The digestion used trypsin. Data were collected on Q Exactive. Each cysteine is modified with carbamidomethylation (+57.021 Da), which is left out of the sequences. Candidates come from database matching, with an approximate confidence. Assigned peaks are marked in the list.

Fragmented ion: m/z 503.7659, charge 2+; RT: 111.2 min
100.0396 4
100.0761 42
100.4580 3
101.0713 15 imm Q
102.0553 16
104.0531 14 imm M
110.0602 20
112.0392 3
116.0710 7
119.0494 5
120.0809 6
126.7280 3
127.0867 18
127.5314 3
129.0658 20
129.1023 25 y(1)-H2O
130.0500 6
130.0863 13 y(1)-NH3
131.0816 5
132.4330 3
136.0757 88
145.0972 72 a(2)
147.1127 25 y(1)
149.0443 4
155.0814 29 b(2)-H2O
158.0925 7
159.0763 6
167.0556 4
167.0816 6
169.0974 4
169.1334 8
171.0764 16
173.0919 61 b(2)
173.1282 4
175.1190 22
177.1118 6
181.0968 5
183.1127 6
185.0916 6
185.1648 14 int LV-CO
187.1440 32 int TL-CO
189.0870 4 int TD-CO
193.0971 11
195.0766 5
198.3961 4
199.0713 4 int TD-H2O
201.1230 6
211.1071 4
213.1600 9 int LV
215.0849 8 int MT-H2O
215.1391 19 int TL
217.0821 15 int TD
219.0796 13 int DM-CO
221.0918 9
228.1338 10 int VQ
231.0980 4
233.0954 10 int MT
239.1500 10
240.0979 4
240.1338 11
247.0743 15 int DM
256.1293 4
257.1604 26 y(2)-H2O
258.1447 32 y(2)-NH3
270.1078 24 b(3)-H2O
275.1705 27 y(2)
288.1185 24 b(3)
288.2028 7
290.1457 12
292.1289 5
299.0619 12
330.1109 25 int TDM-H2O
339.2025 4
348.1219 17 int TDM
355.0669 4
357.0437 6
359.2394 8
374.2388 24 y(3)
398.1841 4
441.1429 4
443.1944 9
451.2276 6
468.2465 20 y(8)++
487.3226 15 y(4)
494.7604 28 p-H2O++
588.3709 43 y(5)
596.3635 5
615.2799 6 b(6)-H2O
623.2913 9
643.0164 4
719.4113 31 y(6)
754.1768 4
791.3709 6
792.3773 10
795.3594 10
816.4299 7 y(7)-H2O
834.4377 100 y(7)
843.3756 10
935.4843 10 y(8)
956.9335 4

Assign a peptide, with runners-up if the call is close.
ATDMTLVQK, confident, 99%